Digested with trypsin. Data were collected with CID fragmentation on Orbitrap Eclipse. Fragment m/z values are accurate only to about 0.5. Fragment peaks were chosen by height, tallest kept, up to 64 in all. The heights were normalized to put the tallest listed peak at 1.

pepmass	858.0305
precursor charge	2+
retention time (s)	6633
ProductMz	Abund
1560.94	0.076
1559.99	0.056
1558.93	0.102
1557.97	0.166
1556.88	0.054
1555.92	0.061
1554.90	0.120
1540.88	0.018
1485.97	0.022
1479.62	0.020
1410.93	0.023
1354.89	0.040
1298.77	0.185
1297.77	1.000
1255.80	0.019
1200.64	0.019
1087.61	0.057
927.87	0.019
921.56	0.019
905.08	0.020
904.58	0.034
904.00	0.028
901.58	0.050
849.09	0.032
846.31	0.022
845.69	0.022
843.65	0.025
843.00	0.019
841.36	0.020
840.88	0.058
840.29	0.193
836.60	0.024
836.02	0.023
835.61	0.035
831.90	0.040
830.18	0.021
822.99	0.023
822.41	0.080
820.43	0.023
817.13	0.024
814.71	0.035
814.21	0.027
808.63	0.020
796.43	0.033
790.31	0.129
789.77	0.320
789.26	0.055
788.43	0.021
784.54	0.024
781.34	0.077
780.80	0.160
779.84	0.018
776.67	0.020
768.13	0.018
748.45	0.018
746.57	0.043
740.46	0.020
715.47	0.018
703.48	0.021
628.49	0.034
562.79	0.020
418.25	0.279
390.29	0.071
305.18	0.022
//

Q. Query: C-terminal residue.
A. R, that is, arginine.

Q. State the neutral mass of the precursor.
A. 1714.046 Da. Working: subtract the proton mass 1.00728 from the m/z, then multiply by 2.

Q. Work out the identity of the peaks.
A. 390.29 a(1)+ | 418.25 b(1)+ | 628.49 b(3)+ | 715.47 b(4)+ | 788.43 y(6)+ | 796.43 b(5)-H2O+ | 849.09 prec-H2O++ | 901.58 y(7)+ | 1087.61 y(9)+ | 1255.80 b(9)+ | 1297.77 y(11)+ | 1298.77 y(11)+ isotope | 1354.89 b(10)+

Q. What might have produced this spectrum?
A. [TMTpro]-LPLSVLNTLVWR, 99%

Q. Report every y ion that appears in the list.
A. y6, y7, y9 and y11.

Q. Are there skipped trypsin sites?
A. The peptide contains none.

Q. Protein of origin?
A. Siderophore synthetase component, ligase (KY5_5929, A0A291QHF0), residues 318 to 329; the same sequence is also encoded elsewhere (other genes: 1).

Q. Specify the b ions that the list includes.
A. b1, b3, b4, b9 and b10.